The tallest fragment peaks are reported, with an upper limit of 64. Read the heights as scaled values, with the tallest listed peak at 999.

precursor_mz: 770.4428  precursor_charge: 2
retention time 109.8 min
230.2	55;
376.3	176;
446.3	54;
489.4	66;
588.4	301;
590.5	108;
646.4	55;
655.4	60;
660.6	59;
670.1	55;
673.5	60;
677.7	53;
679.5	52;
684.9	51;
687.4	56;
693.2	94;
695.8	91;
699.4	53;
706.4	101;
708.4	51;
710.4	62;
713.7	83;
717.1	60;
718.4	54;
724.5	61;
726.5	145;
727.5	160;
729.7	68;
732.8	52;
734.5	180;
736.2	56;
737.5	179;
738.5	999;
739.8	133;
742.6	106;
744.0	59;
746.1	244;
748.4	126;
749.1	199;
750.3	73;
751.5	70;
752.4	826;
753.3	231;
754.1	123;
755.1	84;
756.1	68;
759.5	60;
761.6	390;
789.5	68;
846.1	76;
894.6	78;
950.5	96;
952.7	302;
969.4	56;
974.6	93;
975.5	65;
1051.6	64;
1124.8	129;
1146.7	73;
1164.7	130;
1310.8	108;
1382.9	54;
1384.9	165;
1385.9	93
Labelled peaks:
376.3	y1
489.4	y2
590.5	y3
718.4	y4
789.5	y5
952.7	y6
1124.8	y8
588.4	b4
950.5	b7
1051.6	b8
1164.7	b9
1146.7	b9-H2O
761.6	p-H2O 2+
Leading candidate: [TMT6plex]-SVGDYAQTLK[TMT6plex] (confidence 0.99)
Molecular formula: C63[13C]8H116N14[15N]2O21; Monoisotopic mass: 1538.8710 Da; Cleavages seen: 7 of 9; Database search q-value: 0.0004; Species: Mus musculus; Observed mass: 1538.871 Da; Residues whose order the peaks leave open: S1-V2, G3-D4

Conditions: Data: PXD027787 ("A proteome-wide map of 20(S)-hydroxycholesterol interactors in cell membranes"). The origin of the sample is Mus musculus. The proteins were cleaved with trypsin. Dissociation method: CID. Expect fragment mass errors of up to 0.5 m/z.